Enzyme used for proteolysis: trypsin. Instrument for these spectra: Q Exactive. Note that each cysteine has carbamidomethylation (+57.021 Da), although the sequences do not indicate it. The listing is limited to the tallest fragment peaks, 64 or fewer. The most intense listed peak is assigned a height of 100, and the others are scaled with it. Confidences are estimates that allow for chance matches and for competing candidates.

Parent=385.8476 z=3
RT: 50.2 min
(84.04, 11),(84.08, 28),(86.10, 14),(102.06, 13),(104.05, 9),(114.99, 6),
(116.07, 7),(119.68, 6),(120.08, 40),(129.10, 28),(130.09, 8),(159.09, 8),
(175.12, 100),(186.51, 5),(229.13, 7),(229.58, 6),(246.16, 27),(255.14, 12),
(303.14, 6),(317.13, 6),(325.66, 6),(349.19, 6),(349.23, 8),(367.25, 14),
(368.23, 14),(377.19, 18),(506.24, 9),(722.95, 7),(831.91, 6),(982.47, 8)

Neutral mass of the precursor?
The value is 1154.521 Da, the product of (m/z − 1.00728) and 3.

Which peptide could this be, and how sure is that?
FKEMNEMAR
Confidence: almost certain

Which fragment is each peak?
84.04	imm E-H2O
84.08	imm K-NH3
102.06	imm E
104.05	imm M
120.08	imm F
175.12	y1+
229.13	y2-NH3+
246.16	y2+
377.19	y3+
506.24	y4+

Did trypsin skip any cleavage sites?
After K2; 1 in total.

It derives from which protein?
Uncharacterized protein (C3747_113g97, A0A2V2WEB9, Trypanosoma cruzi), residues 164 to 172 (not unique: other genes encoding it, 2).

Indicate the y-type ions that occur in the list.
y1, y2, y3 and y4.

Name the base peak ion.
It is y1+ at m/z 175.12: the last residue (R), charge 1+.